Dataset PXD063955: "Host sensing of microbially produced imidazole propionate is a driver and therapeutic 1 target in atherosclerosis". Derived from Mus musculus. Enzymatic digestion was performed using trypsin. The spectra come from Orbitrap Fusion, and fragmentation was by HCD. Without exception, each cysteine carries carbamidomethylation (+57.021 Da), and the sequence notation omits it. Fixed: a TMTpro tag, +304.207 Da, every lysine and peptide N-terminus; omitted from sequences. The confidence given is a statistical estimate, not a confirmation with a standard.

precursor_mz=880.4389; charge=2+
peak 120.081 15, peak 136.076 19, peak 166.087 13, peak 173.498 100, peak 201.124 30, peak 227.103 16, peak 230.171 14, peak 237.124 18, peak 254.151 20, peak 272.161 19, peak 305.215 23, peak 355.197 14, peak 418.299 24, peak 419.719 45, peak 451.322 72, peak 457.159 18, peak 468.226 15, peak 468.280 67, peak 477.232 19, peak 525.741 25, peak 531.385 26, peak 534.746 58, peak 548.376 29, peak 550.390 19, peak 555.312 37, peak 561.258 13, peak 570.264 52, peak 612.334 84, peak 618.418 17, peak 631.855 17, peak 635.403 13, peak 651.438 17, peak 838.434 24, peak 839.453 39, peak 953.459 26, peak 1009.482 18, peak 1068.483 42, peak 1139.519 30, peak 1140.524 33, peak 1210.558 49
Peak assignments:
y1	166.087
y2	237.124
b1	468.280
b2	555.312
b3	612.334
b5	838.434
b6	953.459
b7	1068.483
b8	1139.519
b9	1210.558
int(AIS-H2O)	254.151
int(AIS)	272.161
int(PEDD)	457.159
imm(F)	120.081
imm(Y)	136.076
cleaved tag	305.215
b8 isotope	1140.524
Candidate: YSGPEDDAAISLAF
ID confidence: 0.99
Modifications: only the fixed ones | Backbone bonds with an ion: 10 of 13 | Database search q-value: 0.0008 | Protein: DNA topoisomerase 2-alpha (Top2a, Q01320) | Organism: Mus musculus | Neutral mass: 1758.863 Da | Termini: one end was not made by the enzyme | Order not fixed by the main ion series: P4-E5, I10-L12